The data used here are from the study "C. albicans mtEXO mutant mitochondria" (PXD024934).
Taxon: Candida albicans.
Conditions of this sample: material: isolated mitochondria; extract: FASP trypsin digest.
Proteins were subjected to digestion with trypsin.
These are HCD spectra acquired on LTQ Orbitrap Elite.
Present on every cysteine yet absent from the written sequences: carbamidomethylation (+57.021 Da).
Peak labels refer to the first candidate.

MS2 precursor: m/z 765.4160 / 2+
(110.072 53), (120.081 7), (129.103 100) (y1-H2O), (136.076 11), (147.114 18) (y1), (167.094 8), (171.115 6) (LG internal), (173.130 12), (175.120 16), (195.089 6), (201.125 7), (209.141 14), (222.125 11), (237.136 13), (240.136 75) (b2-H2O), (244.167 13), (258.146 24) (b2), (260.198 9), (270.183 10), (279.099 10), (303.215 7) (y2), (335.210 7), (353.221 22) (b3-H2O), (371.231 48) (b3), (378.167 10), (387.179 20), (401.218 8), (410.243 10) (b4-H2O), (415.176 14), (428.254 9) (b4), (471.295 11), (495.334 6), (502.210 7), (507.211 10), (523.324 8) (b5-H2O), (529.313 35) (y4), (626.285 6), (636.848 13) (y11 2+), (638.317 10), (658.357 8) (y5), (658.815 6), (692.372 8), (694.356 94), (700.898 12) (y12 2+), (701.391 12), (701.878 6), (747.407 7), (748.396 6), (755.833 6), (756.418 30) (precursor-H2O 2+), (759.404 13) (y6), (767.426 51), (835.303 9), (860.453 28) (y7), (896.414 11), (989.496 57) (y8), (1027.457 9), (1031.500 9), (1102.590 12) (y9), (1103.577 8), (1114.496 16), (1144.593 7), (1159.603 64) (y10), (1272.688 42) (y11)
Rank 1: EKLGIETTEPERK, probability 99%
PTMs: none; Molecular formula: C65H112N18O24; Theoretical neutral mass: 1528.8097 Da; Precursor error: +5.1 ppm; Share of listed intensity explained: 53%; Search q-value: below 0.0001